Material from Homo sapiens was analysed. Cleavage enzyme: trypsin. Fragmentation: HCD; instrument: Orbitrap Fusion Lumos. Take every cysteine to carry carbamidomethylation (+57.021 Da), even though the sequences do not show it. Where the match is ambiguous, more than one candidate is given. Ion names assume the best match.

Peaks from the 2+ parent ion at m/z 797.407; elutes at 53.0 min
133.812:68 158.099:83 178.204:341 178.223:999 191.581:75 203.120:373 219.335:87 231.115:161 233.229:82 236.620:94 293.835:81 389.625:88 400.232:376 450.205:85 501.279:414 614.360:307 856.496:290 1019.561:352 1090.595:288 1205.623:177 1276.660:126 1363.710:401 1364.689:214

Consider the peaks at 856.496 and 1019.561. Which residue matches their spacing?
The match is tyrosine (Y): gap 163.065, residue mass 163.063.

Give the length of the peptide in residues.
Residue count: 14.

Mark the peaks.
* 400.232 = y4
* 501.279 = y5 +T
* 614.360 = y6 +I
* 856.496 = y7 +K(+114.04)
* 1019.561 = y8 +Y
* 1090.595 = y9 +A
* 1205.623 = y10 +D
* 1276.660 = y11 +A
* 231.115 = b2 +MV
* 203.120 = a2

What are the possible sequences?
- MVSADAYK(+114.04)ITPGAR | 99%

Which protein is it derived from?
2',3'-cyclic-nucleotide 3'-phosphodiesterase (CNP, P09543), residues 80 to 93.

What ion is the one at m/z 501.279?
The annotation at m/z 501.279 is y5, which stands for the last 5 residues (TPGAR), charge 1+.